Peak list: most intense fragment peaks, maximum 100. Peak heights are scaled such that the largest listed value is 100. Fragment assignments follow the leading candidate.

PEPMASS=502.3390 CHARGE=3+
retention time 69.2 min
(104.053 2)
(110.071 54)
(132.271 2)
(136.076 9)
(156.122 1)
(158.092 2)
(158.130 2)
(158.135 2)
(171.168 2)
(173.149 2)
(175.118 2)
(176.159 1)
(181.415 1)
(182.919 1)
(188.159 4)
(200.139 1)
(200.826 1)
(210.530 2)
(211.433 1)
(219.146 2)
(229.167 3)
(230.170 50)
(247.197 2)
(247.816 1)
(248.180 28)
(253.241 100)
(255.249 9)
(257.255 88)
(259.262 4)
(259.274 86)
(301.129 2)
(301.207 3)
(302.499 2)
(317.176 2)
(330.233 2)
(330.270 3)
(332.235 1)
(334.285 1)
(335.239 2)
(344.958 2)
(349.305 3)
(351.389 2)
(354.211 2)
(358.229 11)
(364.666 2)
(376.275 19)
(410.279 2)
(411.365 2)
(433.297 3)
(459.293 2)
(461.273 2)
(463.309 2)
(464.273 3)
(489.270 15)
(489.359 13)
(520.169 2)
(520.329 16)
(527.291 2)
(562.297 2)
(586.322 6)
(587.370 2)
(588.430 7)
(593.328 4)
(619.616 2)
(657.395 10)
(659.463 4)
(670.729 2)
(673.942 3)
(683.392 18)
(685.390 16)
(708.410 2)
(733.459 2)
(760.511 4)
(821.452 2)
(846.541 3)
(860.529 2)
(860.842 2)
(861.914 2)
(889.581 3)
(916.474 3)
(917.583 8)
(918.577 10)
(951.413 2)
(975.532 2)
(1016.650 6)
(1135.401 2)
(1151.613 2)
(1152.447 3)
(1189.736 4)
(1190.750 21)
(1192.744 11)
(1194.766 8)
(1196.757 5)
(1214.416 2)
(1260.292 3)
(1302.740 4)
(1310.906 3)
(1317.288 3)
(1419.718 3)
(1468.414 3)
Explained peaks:
m/z 376.28: y1 +K(tmt)
m/z 489.36: y2 +L
m/z 588.43: y3 +V
m/z 659.46: y4 +A
m/z 330.23: y4^2+
m/z 760.51: y5 +T
m/z 918.58: y7 +GT
m/z 846.54: b4
m/z 917.58: b5 +A
m/z 459.29: b5^2+
m/z 1016.65: b6 +V
m/z 889.58: a5
m/z 230.17: cleaved tag
Match: (tmt)-K(tmt)GTTAVLK(tmt) (prob. 0.90)
Chemical formula: C60[13C]12H128N13[15N]3O17; Calculated mass: 1503.9957 Da; Matched intensity: 16%; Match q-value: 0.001; Protein: Proteasome subunit beta (MGAL_10B066744, A0A8B6G181); Position in protein: 245-252; Taxon: Mytilus galloprovincialis; Observed mass: 1503.995 Da; Order not fixed by the main ion series: G2-T3

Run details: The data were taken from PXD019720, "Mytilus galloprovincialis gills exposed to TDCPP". Source species: Mytilus galloprovincialis. Protease used: trypsin. The peptides were measured on LTQ Orbitrap Elite.